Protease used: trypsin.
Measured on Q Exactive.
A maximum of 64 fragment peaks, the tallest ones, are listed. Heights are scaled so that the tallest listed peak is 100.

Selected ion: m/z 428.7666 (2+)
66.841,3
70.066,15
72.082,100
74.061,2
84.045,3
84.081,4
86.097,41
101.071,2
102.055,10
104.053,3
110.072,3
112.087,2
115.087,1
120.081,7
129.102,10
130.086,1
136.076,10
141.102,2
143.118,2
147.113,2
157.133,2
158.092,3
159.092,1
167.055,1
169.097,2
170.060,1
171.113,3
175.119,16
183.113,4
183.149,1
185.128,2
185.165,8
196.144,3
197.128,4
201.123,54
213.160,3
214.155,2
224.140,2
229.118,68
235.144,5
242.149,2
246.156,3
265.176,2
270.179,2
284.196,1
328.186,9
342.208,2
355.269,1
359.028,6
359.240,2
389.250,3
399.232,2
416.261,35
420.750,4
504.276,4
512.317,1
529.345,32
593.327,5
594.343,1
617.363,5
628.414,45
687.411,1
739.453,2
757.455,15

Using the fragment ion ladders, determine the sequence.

Precursor neutral mass is 855.519 Da (m/z 428.7666, charge state 2+).

y ions, from the C-terminus, starting at water plus a proton (19.018):
y1 175.119: +156.101 = R
y2 246.156: +71.037 = A
y3 359.240: +113.084 = L/I
y4 416.261: +57.021 = G
y5 529.345: +113.084 = L/I
y6 628.414: +99.069 = V
y7 757.455: +129.041 = E
The last y ion falls 99.07 short of MH+, which corresponds to V

b-ion ladder, read starting at the N-terminus, from a single proton (1.007):
b2 229.118: +228.111 = tentatively D + L/I, or E + V, or M + P, order unknown
b3 328.186: +99.068 = V

Matched to VEVLGLAR, 855.518 Da calc. The mass differences alone cannot distinguish L from I.

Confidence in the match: 0.99
Annotated peaks: y_1 175.119 | y_2 246.156 | y_3 359.240 | y_4 416.261 | y_5 529.345 | y_5(2+) 265.176 | y_6 628.414 | y_7 757.455 | b_2 229.118 | b_3 328.186 | y_1-17 158.092 | y_4-17 399.232 | y_5-17 512.317 | a_2 201.123 | LG-28 internal 143.118 | LA-28 internal 157.133 | LG internal 171.113 | LA internal 185.128 | VL-28 internal 185.165 | VL internal 213.160 | GLA internal 242.149 | VLG internal 270.179 | LGL internal 284.196 | V immonium 72.082 | E-18 immonium 84.045 | L/I immonium 86.097 | E immonium 102.055 | R-17 immonium 112.087